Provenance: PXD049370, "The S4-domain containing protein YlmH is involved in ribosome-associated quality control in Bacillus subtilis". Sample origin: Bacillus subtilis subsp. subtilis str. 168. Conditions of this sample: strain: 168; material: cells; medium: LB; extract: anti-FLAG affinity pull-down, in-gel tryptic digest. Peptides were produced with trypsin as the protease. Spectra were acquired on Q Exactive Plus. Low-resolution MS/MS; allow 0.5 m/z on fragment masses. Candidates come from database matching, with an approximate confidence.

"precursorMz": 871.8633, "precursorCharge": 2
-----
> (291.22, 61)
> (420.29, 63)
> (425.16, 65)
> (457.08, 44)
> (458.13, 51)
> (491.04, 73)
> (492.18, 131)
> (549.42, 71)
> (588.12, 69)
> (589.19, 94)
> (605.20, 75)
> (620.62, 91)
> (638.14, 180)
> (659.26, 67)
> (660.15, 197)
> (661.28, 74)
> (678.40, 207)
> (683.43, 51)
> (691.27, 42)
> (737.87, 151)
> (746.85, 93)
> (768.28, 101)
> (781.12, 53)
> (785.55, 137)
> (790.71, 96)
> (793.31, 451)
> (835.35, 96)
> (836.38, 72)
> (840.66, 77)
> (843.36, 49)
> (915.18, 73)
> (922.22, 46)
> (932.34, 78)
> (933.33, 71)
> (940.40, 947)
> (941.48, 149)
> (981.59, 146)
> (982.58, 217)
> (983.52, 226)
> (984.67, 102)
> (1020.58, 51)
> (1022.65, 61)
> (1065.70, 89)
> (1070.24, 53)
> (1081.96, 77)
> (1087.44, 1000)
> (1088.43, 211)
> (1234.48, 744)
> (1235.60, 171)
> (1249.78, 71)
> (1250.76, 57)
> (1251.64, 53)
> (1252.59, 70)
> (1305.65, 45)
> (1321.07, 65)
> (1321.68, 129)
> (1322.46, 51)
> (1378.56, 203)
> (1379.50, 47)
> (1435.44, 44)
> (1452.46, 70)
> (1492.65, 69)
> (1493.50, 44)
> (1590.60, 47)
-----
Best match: YSNGSFFFDEEESGK
Probability: 99%
Other possibilities: none found
Mods: none | Matched intensity: 63% | Taxon: Bacillus subtilis | Order not shown by the fragments: S13-K15
What each peak is: 291.22 = y3, 420.29 = y4, 491.04 = b5-H2O, 492.18 = b5-NH3, 549.42 = y5, 638.14 = b6-H2O, 678.40 = y6, 737.87 = y13-H2O++, 746.85 = y13++, 790.71 = y14++, 793.31 = y7, 932.34 = b8-H2O, 940.40 = y8, 941.48 = y8 iso1, 1087.44 = y9, 1088.43 = y9 iso1, 1234.48 = y10, 1235.60 = y10 iso1, 1321.68 = y11, 1378.56 = y12, 1379.50 = y12 iso1, 1435.44 = b12-NH3, 1452.46 = b12, 1492.65 = y13, 1493.50 = y13 iso1